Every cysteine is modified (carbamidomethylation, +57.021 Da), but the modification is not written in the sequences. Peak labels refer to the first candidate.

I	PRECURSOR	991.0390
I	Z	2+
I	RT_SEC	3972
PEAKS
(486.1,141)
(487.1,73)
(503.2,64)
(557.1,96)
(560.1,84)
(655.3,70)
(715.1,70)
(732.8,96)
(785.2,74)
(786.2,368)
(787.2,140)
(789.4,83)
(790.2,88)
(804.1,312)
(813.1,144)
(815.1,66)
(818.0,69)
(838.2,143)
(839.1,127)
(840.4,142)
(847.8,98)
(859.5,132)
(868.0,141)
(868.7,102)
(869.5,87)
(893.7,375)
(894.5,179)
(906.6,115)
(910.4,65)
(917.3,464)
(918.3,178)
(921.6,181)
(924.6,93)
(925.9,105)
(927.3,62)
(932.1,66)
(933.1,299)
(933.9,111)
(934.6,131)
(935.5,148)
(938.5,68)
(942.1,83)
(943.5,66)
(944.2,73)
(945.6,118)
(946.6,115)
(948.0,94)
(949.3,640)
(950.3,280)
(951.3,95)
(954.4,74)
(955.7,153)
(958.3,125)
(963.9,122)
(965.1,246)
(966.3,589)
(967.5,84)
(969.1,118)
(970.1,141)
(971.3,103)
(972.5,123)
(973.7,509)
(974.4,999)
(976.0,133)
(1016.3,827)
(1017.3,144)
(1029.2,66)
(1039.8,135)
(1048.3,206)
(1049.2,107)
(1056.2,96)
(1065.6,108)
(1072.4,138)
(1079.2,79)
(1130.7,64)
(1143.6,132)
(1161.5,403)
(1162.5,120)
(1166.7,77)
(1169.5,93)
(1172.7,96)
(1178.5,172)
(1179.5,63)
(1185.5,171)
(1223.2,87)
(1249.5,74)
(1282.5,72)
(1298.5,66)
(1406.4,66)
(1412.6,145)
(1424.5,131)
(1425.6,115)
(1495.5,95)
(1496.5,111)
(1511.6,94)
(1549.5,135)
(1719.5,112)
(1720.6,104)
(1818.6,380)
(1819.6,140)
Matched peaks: 486.1 y4 | 557.1 y5 | 655.3 a6 | 804.1 y14-H2O++ | 813.1 y14++ | 815.1 y7 | 927.3 y8-NH3 | 1072.4 y9 | 1166.7 b10 | 1185.5 y10 | 1298.5 y11 | 1412.6 y12 | 1511.6 y13
Match: DQLIVNLLKEEQ[Deamidated]APQNK
ID confidence: 80%

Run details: The peptides come from proteins digested with trypsin. MS/MS fragmentation: CID. Expect fragment mass errors of up to 0.5 m/z.